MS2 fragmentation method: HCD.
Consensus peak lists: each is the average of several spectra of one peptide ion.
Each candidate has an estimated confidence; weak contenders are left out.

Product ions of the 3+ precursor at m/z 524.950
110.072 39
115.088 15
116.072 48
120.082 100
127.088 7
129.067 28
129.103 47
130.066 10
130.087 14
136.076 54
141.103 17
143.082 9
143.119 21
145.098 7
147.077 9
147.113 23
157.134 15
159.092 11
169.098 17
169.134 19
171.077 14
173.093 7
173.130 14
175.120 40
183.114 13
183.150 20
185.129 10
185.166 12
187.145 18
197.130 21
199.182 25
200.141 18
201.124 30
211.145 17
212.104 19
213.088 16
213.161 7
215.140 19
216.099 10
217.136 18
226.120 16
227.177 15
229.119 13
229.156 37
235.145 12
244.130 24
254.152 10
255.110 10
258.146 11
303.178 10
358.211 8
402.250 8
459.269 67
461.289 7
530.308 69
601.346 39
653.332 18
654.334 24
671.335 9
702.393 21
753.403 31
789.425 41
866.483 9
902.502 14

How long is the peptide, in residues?
Its length is 17 residues.

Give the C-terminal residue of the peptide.
Arginine, written R.

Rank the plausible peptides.
1. GASGIDGLLSTAAGVQR, very strong, 99%

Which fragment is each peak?
129.07: b2, 175.12: y1, 216.10: b3, 226.12: int. TAA-H2O, 244.13: int. TAA, 255.11: b4-H2O, 258.15: int. SGI, 303.18: y2, 402.25: y3, 459.27: y4, 530.31: y5, 601.35: y6, 653.33: b8-H2O, 671.34: b8, 702.39: y7, 789.43: y8, 902.50: y9

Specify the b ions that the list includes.
b2, b3 and b8.